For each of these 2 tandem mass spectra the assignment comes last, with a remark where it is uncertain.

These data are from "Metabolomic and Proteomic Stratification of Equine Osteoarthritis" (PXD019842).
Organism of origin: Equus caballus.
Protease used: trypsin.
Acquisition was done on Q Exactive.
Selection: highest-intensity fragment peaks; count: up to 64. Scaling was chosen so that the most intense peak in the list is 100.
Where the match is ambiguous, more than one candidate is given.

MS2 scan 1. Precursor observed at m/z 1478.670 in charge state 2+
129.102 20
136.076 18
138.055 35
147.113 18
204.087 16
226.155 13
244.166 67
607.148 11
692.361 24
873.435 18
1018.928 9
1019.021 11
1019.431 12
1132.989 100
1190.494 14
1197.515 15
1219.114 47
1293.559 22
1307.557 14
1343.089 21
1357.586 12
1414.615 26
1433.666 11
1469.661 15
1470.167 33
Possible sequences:
#1 C(pyrocam)C(cam)TDSLAERRPC(cam)FSALELDEGYVPK (40%)
#2 another sequence or form (60%)
Fragment ions:
129.102 20 y1-H2O
136.076 18 imm. Y
138.055 35 none
147.113 18 y1
204.087 16 none
226.155 13 y2-H2O
244.166 67 y2
607.148 11 b5
692.361 24 y6
873.435 18 none
1018.928 9 b17(2+)
1019.021 11 y17(2+)
1019.431 12 b17(2+) 13C
1132.989 100 b19(2+)
1190.494 14 none
1197.515 15 b20(2+)
1219.114 47 y21(2+)
1293.559 22 none
1307.557 14 b22(2+)
1343.089 21 none
1357.586 12 none
1414.615 26 none
1433.666 11 none
1469.661 15 prec-H2O(2+)
1470.167 33 prec-NH3(2+)

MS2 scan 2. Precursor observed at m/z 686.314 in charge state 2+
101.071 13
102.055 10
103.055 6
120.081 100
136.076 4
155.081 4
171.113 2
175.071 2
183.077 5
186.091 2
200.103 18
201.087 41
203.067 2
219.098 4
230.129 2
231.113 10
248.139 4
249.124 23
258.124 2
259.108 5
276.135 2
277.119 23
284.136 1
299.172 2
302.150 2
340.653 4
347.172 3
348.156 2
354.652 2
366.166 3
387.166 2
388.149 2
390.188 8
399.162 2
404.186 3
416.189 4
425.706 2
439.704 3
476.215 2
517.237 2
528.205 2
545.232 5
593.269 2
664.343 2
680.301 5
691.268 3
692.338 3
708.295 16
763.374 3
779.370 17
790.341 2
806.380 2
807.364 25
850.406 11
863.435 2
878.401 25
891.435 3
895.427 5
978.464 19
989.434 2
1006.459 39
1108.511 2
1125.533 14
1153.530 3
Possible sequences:
#1 DSGREYVAQFEA (99%)
Intensity explained: 86%
Termini: one end was not made by the enzyme
Fragment ions:
101.071 13 imm. Q
102.055 10 imm. E
103.055 6 none
120.081 100 imm. F
136.076 4 imm. Y
155.081 4 none
171.113 2 int. VA
175.071 2 a2
183.077 5 none
186.091 2 none
200.103 18 int. AQ
201.087 41 y2-H2O
203.067 2 b2
219.098 4 y2
230.129 2 none
231.113 10 none
248.139 4 int. QF-CO
249.124 23 int. FE-CO
258.124 2 none
259.108 5 int. FE-H2O
276.135 2 int. QF
277.119 23 int. FE
284.136 1 none
299.172 2 int. VAQ
302.150 2 none
340.653 4 none
347.172 3 int. AQF
348.156 2 y3-H2O
354.652 2 b6(2+)
366.166 3 y3
387.166 2 none
388.149 2 none
390.188 8 none
399.162 2 b4-NH3
404.186 3 b7(2+)
416.189 4 b4
425.706 2 none
439.704 3 b8(2+)
476.215 2 y4-H2O
517.237 2 a5
528.205 2 b5-NH3
545.232 5 b5
593.269 2 none
664.343 2 none
680.301 5 a6
691.268 3 b6-NH3
692.338 3 none
708.295 16 b6
763.374 3 none
779.370 17 a7
790.341 2 b7-NH3
806.380 2 none
807.364 25 b7
850.406 11 a8
863.435 2 none
878.401 25 b8
891.435 3 none
895.427 5 none
978.464 19 a9
989.434 2 b9-NH3
1006.459 39 b9
1108.511 2 none
1125.533 14 a10
1153.530 3 b10